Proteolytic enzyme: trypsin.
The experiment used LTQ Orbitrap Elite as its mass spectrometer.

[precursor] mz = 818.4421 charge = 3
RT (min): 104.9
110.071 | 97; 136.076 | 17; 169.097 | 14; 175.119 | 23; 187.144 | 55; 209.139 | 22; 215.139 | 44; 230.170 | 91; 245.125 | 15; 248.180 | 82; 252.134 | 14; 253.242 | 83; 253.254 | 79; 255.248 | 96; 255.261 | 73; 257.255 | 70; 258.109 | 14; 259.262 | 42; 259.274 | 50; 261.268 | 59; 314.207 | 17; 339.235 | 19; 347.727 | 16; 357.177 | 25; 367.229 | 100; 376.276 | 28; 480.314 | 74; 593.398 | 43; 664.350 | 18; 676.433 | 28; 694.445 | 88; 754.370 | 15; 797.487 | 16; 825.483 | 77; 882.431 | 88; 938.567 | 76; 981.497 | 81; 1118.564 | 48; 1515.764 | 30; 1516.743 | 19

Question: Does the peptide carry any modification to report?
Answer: Yes. Present: a TMT 6/10/11-plex tag on the N-terminus.

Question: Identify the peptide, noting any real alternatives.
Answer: [TMT6plex]-HIITMLPATQHVQEVYTSR
Probability correct: 99%
Also possible: nothing close

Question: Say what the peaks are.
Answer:
y1 +R	175.119
y6	754.370
y7 +Q	882.431
y8 +V	981.497
y9 +H	1118.564
y13	1515.764
b1 +[TMT6plex]-H	367.229
b2 +I	480.314
b3 +I	593.398
b4 +T	694.445
b4++	347.727
b5 +M	825.483
b6 +L	938.567
y2-NH3	245.125
b4-H2O	676.433
a1	339.235
a5	797.487
int(PA)	169.097
int(IT-CO)	187.144
int(IT)	215.139
int(QE)	258.109
int(VQE)	357.177
imm. H	110.071
imm. Y	136.076
cleaved tag	230.170

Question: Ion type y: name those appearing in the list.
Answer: y1, y6, y7, y8, y9 and y13.

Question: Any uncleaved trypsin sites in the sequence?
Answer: The peptide contains none.

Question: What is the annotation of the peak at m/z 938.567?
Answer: Peak m/z 938.567 -> b6: the first 6 residues (HIITML), charge 1+.

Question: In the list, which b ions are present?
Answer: b1, b2, b3, b4, b5 and b6.